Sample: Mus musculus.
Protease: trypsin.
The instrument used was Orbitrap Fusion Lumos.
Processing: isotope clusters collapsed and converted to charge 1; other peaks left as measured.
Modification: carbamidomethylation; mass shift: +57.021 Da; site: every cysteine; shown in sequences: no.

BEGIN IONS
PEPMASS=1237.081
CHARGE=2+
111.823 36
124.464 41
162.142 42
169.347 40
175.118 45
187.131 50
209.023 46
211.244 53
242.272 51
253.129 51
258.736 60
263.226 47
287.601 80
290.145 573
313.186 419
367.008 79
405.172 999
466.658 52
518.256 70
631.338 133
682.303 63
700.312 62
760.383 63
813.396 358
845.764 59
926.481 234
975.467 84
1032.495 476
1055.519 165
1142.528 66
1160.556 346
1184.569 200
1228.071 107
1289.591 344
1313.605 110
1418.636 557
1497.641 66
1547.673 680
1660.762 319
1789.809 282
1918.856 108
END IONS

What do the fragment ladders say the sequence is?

The 2+ precursor at m/z 1237.081 corresponds to a neutral mass of 2472.147 Da.

y series, reading in from the C-terminus, initial value water plus a proton (19.018):
y1 175.118: +156.100 = R
y2 290.145: +115.027 = D
y3 405.172: +115.027 = maybe D
y4 518.256: +113.084 = L/I
y5 631.338: +113.082 = L/I
y6 760.383: +129.045 = E
y8 975.467: +215.084 = possibly N + T, or Q + S (order not shown)
y9 1032.495: +57.028 = G
y10 1160.556: +128.061 = Q
y11 1289.591: +129.035 = E
y12 1418.636: +129.045 = E
y13 1547.673: +129.037 = E
y14 1660.762: +113.089 = L/I
y15 1789.809: +129.047 = E
y16 1918.856: +129.047 = E
Step from the final y ion to the whole peptide (MH+): 554.30 = a gap, not read here

Reading from the N-terminal end, the b series starts at a proton (1.007):
b? 313.186: +312.179 = a gap, not read here
b? 813.396: +500.210 = a gap, not read here
b? 926.481: +113.085 = L/I
b? 1055.519: +129.038 = E
b? 1184.569: +129.050 = E
b? 1313.605: +129.036 = E

Between the cleavages of b 313.186 and y 1918.856, by the precursor mass: 242.12 = possibly E + L/I, or K + N, or N + Q (order not shown)

These singly charged ions give only part of the sequence: <312.179><242.12>EELEEEQG<215.084>ELL<115.027>DR. Mass does not tell L from I, so L stands for either.

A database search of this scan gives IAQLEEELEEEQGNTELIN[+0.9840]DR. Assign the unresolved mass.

The gap of 312.179 is IAQ, calculated 312.180.
The gap of 242.12 is LE, calculated 242.127.
The gap of 215.084 is NT, calculated 215.091.
The gap of 115.027 is N[+0.9840], calculated 115.027.
Whole peptide: calculated 2472.150 Da, measured 2472.147.

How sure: confident, 99%
Peak labels:
175.118,y1 +R
290.145,y2 +D
405.172,y3 +N[+0.9840]
518.256,y4 +I
631.338,y5 +L
760.383,y6 +E
975.467,y8 +NT
1032.495,y9 +G
1160.556,y10 +Q
1289.591,y11 +E
1418.636,y12 +E
1547.673,y13 +E
1660.762,y14 +L
1789.809,y15 +E
1918.856,y16 +E
313.186,b3 +IAQ
813.396,b7
926.481,b8 +L
1055.519,b9 +E
1184.569,b10 +E
1313.605,b11 +E
1142.528,y10-H2O
1228.071,precursor-H2O++